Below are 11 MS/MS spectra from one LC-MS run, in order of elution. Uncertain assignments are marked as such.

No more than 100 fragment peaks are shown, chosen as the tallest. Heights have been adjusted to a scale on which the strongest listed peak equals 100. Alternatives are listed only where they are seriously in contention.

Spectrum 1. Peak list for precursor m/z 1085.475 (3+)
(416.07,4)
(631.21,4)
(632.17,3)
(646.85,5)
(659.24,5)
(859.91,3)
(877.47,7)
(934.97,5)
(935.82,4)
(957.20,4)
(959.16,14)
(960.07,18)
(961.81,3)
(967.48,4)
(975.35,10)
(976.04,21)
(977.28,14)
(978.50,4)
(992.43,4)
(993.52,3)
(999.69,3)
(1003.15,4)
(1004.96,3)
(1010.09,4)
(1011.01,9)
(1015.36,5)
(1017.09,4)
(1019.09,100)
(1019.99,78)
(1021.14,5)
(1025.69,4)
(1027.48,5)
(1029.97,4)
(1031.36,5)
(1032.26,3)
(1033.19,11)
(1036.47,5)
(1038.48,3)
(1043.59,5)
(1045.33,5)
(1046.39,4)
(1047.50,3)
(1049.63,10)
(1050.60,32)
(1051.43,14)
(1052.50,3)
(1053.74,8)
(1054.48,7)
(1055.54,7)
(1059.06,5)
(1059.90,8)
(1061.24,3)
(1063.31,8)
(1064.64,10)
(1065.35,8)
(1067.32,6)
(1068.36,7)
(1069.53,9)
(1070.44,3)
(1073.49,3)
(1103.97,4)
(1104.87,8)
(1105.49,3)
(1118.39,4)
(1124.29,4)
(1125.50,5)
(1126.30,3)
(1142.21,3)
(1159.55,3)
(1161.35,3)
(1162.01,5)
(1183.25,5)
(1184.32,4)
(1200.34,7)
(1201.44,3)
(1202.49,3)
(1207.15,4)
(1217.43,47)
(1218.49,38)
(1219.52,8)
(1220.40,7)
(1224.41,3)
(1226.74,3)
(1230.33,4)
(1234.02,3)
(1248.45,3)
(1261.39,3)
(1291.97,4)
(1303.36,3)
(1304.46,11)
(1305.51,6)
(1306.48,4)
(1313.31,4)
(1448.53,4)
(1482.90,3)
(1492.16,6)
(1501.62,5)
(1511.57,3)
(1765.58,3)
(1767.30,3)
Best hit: GVN(+0.98)SC(+57.02)QQC(+57.02)LAVSPVC(+57.02)AWC(+57.02)SDETLSQGSPR (0.50) / GVNSC(+57.02)QQC(+57.02)LAVSPVC(+57.02)AWC(+57.02)SDETLSQGSPR as its M+1 isotope (0.15) / GVNSC(+57.02)Q(+0.98)QC(+57.02)LAVSPVC(+57.02)AWC(+57.02)SDETLSQGSPR (0.15)
Fragment assignments for the first candidate: {"1019.09": "y18++", "960.07": "b17++", "1304.46": "y23++", "975.35": "y17++", "877.47": "y15++", "1501.62": "b14", "631.21": "y6", "1103.97": "y20++"}

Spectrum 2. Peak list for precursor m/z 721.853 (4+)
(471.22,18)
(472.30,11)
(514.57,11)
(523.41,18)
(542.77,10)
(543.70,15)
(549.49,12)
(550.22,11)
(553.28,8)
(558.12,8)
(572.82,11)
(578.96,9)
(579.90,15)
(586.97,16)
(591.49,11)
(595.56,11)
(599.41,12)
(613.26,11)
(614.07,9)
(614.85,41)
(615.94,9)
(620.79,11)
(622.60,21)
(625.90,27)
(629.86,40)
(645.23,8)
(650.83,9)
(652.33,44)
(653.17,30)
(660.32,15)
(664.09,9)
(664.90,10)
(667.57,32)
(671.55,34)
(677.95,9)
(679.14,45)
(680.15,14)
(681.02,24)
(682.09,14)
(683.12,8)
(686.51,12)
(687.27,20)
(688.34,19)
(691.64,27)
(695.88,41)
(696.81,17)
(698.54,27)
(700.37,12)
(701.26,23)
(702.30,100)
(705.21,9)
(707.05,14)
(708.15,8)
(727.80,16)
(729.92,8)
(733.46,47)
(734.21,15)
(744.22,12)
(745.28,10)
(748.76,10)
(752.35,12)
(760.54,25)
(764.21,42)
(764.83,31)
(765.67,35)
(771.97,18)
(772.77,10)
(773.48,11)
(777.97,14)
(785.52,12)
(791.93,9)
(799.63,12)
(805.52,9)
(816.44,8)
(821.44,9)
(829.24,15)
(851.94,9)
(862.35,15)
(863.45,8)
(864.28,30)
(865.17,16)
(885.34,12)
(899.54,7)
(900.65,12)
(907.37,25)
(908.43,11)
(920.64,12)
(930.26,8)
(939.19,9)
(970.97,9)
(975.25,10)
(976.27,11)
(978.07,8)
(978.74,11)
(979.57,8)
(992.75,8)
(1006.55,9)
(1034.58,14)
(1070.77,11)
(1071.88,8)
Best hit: (+57.02)-C(+57.02)DRVDQLTAQLADLAARGEGESPQAR (0.60) / C(+57.02)DRVD(+57.02)QLTAQLADLAARGEGESPQAR (0.05) / C(+57.02)D(+57.02)RVDQLTAQLADLAARGEGESPQAR (0.05)
The fragments leave the site open.
Fragment assignments for the first candidate: {"733.46": "b20+++", "764.21": "y15++", "614.85": "y12++", "671.55": "y13++", "687.27": "y6", "471.22": "y4", "744.22": "y7", "920.64": "y18++", "1006.55": "b18++", "970.97": "y19++", "978.07": "b17++", "558.12": "y5"}

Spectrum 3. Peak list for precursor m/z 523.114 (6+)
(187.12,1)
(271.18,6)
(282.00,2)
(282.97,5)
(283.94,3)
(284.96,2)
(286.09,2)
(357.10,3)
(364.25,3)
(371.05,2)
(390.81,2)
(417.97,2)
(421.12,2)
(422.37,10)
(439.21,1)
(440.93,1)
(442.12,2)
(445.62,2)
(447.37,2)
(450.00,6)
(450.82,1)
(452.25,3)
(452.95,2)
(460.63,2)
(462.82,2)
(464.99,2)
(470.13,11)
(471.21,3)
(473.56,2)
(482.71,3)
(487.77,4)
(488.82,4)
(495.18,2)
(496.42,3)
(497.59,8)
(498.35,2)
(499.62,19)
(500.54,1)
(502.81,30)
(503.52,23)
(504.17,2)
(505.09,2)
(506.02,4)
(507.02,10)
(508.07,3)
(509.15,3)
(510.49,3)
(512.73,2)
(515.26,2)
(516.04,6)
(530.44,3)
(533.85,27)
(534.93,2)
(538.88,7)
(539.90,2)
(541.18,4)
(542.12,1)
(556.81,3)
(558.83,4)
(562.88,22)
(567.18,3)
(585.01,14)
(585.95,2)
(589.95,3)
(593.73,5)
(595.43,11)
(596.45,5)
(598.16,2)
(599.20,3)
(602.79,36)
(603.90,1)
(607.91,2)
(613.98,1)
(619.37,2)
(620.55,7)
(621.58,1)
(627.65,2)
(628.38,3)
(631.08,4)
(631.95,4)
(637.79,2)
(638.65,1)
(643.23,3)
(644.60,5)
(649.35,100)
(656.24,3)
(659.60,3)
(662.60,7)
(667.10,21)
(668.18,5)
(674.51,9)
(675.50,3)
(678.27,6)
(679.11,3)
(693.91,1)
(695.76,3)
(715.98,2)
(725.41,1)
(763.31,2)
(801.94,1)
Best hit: VADALAN(+0.98)AAGHLDDLPGALSALSDLHAHKLR (0.85)
Monoisotopic mass: 3132.6316 Da; Cleavages seen: 6 of 30
Fragment assignments: {"562.88": "y16+++", "595.43": "y10++", "470.13": "b5", "674.51": "y12++", "471.21": "b5 13C", "357.10": "b4", "656.24": "b7"}

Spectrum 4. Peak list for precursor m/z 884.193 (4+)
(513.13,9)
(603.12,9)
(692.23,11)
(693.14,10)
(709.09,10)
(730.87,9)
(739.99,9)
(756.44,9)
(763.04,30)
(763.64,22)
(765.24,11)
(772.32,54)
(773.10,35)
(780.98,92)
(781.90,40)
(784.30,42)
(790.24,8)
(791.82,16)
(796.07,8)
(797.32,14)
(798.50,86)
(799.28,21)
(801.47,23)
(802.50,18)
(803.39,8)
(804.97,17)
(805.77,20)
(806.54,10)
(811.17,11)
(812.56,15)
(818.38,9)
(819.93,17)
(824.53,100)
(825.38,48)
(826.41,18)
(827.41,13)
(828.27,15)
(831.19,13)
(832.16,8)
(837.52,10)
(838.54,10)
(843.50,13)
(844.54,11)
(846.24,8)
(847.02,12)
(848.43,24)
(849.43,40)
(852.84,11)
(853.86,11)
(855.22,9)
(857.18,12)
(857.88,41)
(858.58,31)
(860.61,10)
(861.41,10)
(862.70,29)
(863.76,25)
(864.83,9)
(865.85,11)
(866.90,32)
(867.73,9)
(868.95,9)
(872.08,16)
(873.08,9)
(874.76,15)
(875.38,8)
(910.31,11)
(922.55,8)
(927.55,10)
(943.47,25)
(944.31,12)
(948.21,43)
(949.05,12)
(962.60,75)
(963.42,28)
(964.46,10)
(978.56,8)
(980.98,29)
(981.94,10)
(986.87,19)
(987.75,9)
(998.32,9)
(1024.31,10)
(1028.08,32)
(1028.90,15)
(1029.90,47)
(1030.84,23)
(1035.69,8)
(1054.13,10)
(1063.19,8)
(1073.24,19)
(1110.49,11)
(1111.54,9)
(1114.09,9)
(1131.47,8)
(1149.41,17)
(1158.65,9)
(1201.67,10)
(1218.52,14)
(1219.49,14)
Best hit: IGFGAFVDKPVSPYMYISPPQAIKNPC(+57.02)YNMK as its M+1 isotope (0.85)
Monoisotopic mass: 3531.7393 Da; Cleavages seen: 10 of 30
Fragment assignments: {"824.53": "y14++", "780.98": "y13++", "962.60": "y16++", "1029.90": "y26+++", "948.21": "y24+++", "866.90": "y22+++", "1028.08": "y17++", "943.47": "b17++", "1218.52": "b12", "692.23": "b7", "1201.67": "y20++ or b12-NH3", "1035.69": "b19++", "1131.47": "b11"}

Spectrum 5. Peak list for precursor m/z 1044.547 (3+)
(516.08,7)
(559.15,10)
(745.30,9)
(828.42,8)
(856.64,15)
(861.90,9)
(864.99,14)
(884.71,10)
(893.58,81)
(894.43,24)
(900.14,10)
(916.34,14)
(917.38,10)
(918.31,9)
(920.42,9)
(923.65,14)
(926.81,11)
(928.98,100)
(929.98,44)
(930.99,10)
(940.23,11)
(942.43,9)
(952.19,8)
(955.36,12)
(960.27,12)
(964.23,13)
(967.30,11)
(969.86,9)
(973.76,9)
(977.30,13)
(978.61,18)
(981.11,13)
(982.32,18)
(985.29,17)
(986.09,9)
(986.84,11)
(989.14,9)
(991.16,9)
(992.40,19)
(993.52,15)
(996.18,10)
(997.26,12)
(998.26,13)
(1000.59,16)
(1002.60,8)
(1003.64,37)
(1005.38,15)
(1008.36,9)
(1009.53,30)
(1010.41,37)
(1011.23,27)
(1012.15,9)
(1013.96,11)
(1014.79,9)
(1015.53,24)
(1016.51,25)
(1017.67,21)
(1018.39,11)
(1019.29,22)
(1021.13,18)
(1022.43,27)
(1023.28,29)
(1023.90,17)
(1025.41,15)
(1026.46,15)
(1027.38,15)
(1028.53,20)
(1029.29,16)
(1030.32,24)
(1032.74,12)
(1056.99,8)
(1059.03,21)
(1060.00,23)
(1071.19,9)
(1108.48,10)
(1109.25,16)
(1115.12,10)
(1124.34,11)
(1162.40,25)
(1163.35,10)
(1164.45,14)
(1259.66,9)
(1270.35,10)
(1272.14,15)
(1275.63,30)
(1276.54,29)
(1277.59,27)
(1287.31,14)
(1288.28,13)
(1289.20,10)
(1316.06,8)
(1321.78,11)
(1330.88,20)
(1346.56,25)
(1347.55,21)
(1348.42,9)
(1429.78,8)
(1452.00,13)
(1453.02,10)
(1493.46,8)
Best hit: (+57.02)-TAELSPFIVFIAPTDQGTQTEALQQLQK (0.35)
Fragment assignments: {"928.98": "y17++", "893.58": "y16++", "1275.63": "b11", "1276.54": "b11 13C", "1346.56": "b12", "1015.53": "b9", "1059.03": "y19++", "1347.55": "b12 13C", "1330.88": "y24++", "916.34": "b8", "1287.31": "y23++", "1452.00": "y26++", "1108.48": "y20++", "917.38": "b8 13C", "559.15": "b5", "828.42": "y7", "1493.46": "b27++", "516.08": "y4"}

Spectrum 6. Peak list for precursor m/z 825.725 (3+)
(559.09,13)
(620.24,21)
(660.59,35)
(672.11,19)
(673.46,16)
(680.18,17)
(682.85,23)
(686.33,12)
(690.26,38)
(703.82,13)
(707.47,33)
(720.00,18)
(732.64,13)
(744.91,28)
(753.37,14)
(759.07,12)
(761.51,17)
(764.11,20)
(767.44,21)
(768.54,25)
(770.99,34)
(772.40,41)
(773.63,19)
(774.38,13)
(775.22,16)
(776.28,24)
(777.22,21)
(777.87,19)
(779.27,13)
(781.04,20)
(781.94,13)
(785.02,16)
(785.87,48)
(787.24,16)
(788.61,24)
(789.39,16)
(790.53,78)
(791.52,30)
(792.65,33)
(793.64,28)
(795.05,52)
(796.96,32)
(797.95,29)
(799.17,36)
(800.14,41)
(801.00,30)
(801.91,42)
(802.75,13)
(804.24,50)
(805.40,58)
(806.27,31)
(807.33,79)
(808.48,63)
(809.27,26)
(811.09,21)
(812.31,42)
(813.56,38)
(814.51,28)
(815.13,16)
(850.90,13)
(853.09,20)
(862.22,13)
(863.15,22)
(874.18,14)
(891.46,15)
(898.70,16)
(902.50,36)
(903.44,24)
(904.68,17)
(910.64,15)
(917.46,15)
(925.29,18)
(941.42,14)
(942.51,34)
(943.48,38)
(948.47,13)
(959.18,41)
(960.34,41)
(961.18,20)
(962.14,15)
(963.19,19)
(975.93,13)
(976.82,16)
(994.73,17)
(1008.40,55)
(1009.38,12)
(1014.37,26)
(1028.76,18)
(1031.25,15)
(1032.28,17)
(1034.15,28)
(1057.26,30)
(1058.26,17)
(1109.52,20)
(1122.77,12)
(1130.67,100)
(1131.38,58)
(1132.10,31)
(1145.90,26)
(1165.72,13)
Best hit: (+57.02)-SADEVLFSGVKEVDDFFEQEK (0.80)
Fragment assignments: {"1130.67": "y19++", "1008.40": "y17++", "785.87": "y13++", "959.18": "y16++", "902.50": "y15++", "660.59": "b12++", "942.51": "y7", "707.47": "y11++", "1057.26": "y8", "767.44": "b14++", "680.18": "y5", "1058.26": "y8 13C", "898.70": "b16++", "559.09": "b5"}

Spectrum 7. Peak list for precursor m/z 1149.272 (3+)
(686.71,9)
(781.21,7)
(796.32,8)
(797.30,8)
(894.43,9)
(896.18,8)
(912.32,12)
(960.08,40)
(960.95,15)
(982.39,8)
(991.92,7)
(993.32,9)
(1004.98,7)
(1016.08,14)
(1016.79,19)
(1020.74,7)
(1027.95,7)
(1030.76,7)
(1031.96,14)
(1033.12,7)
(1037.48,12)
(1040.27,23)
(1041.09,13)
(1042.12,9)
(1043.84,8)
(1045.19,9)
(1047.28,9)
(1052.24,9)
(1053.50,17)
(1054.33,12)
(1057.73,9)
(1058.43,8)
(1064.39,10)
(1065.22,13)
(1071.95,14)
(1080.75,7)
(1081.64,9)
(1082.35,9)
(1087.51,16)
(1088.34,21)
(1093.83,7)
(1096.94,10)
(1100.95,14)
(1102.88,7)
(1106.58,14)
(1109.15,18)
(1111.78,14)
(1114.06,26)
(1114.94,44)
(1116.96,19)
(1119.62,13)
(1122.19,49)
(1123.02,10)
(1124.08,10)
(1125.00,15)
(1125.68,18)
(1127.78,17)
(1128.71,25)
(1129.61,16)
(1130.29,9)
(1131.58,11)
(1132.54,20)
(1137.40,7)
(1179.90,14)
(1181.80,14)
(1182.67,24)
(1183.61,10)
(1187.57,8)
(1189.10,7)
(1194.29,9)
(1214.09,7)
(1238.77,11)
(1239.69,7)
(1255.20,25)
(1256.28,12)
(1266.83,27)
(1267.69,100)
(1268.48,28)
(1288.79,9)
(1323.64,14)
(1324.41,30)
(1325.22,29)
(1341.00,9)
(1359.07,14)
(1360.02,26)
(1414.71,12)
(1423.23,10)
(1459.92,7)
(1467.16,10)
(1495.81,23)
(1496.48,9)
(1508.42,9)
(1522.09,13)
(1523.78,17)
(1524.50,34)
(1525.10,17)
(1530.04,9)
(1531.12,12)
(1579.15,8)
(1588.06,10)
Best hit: LATLGGSQALGLDSEIGNFEVGKEFDALLINPR as its M+1 isotope (0.90)
Monoisotopic mass: 3443.7936 Da; Cleavages seen: 9 of 32
Fragment assignments: {"960.08": "y17++", "1016.79": "y18++", "1523.78": "y29++", "1323.64": "y24++", "1238.77": "y22++", "1423.23": "y26++", "894.43": "b10-H2O or y8-NH3", "1194.29": "b24++", "1187.57": "y10", "796.32": "y7", "1058.43": "y9", "1027.95": "b21-H2O++"}

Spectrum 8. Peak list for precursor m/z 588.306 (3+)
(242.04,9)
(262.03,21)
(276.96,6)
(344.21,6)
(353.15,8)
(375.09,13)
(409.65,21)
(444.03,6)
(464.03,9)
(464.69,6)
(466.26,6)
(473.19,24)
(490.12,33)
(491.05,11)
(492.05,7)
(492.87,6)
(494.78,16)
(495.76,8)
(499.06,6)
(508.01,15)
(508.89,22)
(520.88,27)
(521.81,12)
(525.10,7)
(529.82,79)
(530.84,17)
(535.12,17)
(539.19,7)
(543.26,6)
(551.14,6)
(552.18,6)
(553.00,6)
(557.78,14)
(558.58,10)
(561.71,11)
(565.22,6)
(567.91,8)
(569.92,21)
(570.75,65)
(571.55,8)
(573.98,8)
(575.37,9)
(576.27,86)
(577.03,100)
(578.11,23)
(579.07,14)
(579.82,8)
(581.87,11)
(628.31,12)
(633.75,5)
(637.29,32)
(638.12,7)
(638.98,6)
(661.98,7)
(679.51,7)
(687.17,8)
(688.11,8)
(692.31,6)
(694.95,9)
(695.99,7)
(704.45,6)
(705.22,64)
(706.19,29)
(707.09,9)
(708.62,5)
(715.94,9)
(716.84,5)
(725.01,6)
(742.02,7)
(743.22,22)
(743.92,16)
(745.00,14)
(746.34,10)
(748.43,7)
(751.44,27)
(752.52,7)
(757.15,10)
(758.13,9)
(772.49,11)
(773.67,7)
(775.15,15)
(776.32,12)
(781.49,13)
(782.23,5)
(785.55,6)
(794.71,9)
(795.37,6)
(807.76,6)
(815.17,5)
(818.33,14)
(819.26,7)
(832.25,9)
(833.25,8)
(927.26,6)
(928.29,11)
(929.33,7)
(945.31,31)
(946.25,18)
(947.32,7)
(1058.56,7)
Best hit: (+57.02)-GSLDTMLGLLQSDLSR (0.55)
Fragment assignments: {"577.03": "y5", "529.82": "b10++", "705.22": "y6", "490.12": "y4", "637.29": "b12++", "945.31": "b9", "706.19": "y6 13C", "751.44": "b14++", "473.19": "b9++ or y4-NH3", "578.11": "y5 13C", "409.65": "y7++", "262.03": "y2", "946.25": "b9 13C", "494.78": "y9++", "775.15": "b7", "818.33": "y7", "375.09": "y3", "781.49": "y14++", "628.31": "b12-H2O++", "491.05": "y4 13C", "794.71": "b15++", "832.25": "b8", "694.95": "b13++", "353.15": "y6++", "687.17": "y6-H2O", "1058.56": "b10", "819.26": "y7 13C", "466.26": "y8++", "551.14": "y10++"}

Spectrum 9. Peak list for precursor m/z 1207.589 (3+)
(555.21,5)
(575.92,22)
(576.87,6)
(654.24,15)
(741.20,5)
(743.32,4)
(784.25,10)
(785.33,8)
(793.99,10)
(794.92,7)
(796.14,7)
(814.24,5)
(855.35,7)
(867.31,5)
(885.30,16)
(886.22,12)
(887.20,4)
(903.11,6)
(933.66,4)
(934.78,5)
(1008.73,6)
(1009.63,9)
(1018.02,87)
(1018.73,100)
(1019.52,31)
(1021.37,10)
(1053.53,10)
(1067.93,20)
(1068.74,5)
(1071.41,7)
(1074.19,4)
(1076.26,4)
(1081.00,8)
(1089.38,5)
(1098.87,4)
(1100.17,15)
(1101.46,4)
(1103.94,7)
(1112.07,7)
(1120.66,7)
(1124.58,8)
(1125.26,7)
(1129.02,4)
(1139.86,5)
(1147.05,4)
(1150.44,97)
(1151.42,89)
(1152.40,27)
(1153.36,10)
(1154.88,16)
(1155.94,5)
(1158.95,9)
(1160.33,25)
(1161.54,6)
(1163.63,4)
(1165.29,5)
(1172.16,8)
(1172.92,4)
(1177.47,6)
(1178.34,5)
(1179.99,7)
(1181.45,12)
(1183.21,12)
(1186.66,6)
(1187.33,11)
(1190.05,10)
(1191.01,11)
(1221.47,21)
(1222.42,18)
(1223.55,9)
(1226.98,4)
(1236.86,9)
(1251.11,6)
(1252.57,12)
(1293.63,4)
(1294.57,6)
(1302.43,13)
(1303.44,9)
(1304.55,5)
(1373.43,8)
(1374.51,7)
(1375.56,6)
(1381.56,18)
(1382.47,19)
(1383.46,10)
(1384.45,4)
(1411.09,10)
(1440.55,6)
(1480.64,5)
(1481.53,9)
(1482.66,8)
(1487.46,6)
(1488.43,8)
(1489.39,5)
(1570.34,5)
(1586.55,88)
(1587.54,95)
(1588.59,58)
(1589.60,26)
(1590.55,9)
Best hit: (+57.02)-C(+57.02)LGELIC(+57.02)TLNAANVPAGTEVVC(+57.02)APPTAYIDFAR (0.30)
Fragment assignments: {"1150.44": "y10", "1587.54": "b14 13C", "1151.42": "y10 13C", "1586.55": "b14", "1018.02": "y19++", "1160.33": "y22++", "575.92": "y10++", "1221.47": "y11", "1067.93": "y20++", "1382.47": "y12 13C", "1381.56": "y12", "1222.42": "y11 13C", "885.30": "b7-H2O", "1302.43": "b11", "1252.57": "y24++", "1053.53": "y9", "784.25": "y6", "1021.37": "b19++", "1303.44": "b11 13C", "1373.43": "b12", "1124.58": "y21++", "855.35": "y7", "1089.38": "a9", "1480.64": "y13", "1226.98": "b23-H2O++", "743.32": "b6"}

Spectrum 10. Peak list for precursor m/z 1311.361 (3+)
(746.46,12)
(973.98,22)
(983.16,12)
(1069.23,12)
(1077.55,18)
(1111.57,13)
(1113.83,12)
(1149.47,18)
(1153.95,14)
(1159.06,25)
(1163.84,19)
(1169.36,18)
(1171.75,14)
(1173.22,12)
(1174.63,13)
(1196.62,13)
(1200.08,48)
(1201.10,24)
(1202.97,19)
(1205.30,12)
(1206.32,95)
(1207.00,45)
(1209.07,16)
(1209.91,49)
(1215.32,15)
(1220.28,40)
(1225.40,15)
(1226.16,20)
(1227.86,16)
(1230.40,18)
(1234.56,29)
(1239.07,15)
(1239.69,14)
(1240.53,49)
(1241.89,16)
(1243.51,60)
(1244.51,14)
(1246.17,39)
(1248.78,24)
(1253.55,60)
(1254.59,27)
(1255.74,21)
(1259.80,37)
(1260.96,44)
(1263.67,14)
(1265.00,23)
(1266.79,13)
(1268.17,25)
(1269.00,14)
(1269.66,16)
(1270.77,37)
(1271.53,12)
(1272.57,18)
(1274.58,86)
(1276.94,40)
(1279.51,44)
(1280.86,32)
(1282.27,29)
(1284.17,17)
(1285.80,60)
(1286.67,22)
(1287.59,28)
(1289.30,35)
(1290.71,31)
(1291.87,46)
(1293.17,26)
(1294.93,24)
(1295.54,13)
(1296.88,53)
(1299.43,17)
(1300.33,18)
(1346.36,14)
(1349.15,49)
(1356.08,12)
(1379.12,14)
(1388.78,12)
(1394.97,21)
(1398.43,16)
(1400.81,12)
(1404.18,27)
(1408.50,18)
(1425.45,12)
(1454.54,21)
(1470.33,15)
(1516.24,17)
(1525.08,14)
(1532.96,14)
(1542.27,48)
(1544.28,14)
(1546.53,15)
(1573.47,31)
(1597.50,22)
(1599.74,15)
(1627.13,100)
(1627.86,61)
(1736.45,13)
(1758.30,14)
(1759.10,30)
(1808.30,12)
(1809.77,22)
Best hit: LTTPTYGDLNHLVSLTMSGITTSLRFPGQLNADLRK as its M+1 isotope (0.85)
Monoisotopic mass: 3930.0673 Da; Cleavages seen: 8 of 35
Fragment assignments: {"1206.32": "y33+++", "1627.86": "y30++", "1253.55": "y23++", "1542.27": "y28++", "1159.06": "b22++", "1153.95": "y21++", "1758.30": "b33++", "1111.57": "y10"}

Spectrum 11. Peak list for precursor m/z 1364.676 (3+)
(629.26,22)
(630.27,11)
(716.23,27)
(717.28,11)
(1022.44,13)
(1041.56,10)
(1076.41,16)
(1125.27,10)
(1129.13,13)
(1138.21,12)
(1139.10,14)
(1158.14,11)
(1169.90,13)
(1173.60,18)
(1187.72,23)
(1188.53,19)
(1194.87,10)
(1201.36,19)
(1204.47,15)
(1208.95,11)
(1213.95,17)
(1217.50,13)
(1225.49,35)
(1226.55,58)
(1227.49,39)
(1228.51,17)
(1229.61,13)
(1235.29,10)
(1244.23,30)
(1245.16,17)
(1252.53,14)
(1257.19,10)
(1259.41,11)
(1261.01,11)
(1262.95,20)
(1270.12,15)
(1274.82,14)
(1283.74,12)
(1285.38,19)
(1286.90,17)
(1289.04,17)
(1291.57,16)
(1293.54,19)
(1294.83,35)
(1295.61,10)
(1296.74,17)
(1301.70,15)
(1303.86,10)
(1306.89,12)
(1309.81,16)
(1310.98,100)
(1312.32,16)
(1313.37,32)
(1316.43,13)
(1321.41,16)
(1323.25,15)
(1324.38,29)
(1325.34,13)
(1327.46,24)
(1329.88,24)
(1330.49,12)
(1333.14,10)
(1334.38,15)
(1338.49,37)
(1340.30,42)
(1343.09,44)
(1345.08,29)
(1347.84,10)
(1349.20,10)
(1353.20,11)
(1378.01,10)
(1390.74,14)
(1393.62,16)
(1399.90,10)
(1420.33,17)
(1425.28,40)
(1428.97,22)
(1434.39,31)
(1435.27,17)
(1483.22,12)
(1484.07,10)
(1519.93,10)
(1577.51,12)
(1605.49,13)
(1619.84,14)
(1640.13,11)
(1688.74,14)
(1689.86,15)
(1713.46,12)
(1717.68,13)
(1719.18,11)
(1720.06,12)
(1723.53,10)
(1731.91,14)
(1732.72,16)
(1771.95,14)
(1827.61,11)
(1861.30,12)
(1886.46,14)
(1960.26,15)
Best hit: STSPPSERPLSSSEGLESDFLAVLTDYPSPDISPPIFR as its M+1 isotope (0.40)
Fragment assignments: {"1226.55": "b12", "1343.09": "b26-H2O++", "1227.49": "b12 13C", "1225.49": "y11", "1294.83": "b25++", "1313.37": "b13", "1244.23": "b24++", "716.23": "y6", "1187.72": "b23++", "629.26": "y5", "1296.74": "y23++", "1731.91": "b33++", "1717.68": "y15", "717.28": "y6 13C", "630.27": "y5 13C", "1041.56": "y9"}

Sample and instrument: The digesting enzyme was trypsin. Method used for fragmentation: CID. The fragment scans are low resolution (about ±0.5 m/z).